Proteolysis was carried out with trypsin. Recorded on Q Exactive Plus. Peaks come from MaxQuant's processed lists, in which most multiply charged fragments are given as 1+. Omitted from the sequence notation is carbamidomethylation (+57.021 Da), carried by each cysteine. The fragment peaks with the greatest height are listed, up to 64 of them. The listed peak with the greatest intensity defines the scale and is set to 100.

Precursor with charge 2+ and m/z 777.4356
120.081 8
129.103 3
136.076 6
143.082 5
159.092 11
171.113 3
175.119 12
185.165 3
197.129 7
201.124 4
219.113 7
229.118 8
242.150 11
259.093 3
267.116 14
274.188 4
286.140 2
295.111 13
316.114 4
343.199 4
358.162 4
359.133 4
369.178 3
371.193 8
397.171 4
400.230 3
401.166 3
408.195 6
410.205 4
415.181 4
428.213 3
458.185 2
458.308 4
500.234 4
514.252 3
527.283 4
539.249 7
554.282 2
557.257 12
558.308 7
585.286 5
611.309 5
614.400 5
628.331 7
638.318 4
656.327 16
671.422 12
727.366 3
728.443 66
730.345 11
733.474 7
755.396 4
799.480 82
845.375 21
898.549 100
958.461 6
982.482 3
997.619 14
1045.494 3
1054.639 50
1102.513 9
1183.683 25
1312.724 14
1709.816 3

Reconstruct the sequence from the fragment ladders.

The precursor, m/z 777.4356 with charge state 2+, has neutral mass 1552.857 Da.

For the y series, read from the C-terminus and start from water plus a proton (19.018):
y1 175.119: +156.101 = R
y2 274.188: +99.069 = V
y4 458.308: +184.120 = a gap that could be A + L/I
y 614.400: +156.092 = a gap that could be R, or G + V
y 671.422: +57.022 = G
y 728.443: +57.021 = G
y 799.480: +71.037 = A
y 898.549: +99.069 = V
y 997.619: +99.070 = V
y 1054.639: +57.020 = G
y 1183.683: +129.044 = E
y 1312.724: +129.041 = E
Remaining mass between the last y ion and MH+: 241.14 = a gap that could be L/I + Q

b ladder from the N-terminus, baseline proton = 1.007:
b2 143.082: +142.075 = a gap consistent with A + A
b3 242.150: +99.068 = V
b4 371.193: +129.043 = E
b5 500.234: +129.041 = E
b6 557.257: +57.023 = G
b7 656.327: +99.070 = V
b8 755.396: +99.069 = V

The steps fix {142.075}VEEGVVAGG{156.092}{184.120}VR, where a mass stands for residues that they leave open.

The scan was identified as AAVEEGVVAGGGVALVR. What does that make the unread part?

142.075: AA, 142.074 by calculation
156.092: GV, 156.090 by calculation
184.120: AL, 184.121 by calculation
The whole peptide comes to 1552.857 Da, against 1552.857 measured.

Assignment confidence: near certain
Ions assigned: y1 at 175.119 | y2 at 274.188 | y4 at 458.308 | y6 at 614.400 | y7 at 671.422 | y8 at 728.443 | y9 at 799.480 | y10 at 898.549 | y11 at 997.619 | y12 at 1054.639 | y13 at 1183.683 | y14 at 1312.724 | b2 at 143.082 | b3 at 242.150 | b4 at 371.193 | b5 at 500.234 | b6 at 557.257 | b7 at 656.327 | b8 at 755.396 | b6-H2O at 539.249 | b7-H2O at 638.318 | a4 at 343.199 | a7 at 628.331 | int(AV) at 171.113 | int(VE-CO) at 201.124 | int(VE) at 229.118 | int(EE) at 259.093 | int(EGV) at 286.140 | int(EEG) at 316.114 | int(VEE) at 358.162 | int(VEEG) at 415.181